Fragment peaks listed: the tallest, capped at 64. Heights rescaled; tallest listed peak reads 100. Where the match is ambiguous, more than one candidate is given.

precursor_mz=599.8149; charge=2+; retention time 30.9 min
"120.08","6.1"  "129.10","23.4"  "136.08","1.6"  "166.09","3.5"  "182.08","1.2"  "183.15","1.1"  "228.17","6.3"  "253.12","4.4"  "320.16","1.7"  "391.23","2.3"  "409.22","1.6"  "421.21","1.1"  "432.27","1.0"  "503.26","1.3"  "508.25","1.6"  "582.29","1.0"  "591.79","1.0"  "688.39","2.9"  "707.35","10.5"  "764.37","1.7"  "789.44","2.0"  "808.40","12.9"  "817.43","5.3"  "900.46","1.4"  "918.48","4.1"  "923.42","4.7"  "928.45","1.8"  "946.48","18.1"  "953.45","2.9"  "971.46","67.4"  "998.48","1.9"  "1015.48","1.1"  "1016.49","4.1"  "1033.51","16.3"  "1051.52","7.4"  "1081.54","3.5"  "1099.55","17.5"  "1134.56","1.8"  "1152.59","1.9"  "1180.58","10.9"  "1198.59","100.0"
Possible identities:
1) VKYTPRGAGSY	firm
Mods: none | Chemical formula: C54H83N15O16 | Precursor error: +0.9 ppm | Explained intensity: 35% | Bonds covered: 5 of 10 | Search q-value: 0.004 | From protein: Filamin-A (FLNA, P21333) | Protein positions: 836-846 | Species: Homo sapiens
Ions assigned: 136.08: Y immonium | 182.08: y1 | 228.17: b2 | 391.23: b3 | 707.35: y7 | 808.40: y8 | 953.45: y9-H2O | 971.46: y9 | 1081.54: y10-H2O | 1099.55: y10
Probable co-eluting peptide: FKRQQEESF, charge 2, m/z 599.80; its peaks: 166.09: y1 | 253.12: y2 | 432.27: b3 | 688.39: b5 | 817.43: b6 | 923.42: y7 | 946.48: b7 | 1033.51: b8 | 1051.52: y8

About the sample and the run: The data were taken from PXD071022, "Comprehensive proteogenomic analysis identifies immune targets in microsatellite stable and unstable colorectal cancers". Sample species: Homo sapiens. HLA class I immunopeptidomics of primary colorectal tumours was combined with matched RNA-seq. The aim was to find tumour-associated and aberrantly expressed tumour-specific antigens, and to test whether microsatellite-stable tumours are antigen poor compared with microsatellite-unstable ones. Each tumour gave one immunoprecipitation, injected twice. The sample: material: primary tumor tissue (colon); clinical group: colorectal adenocarcinoma; extract: HLA class I peptides (W6/32 immunoprecipitation). The experiment did not involve protease digestion of the sample. Which instrument? Orbitrap Ascend.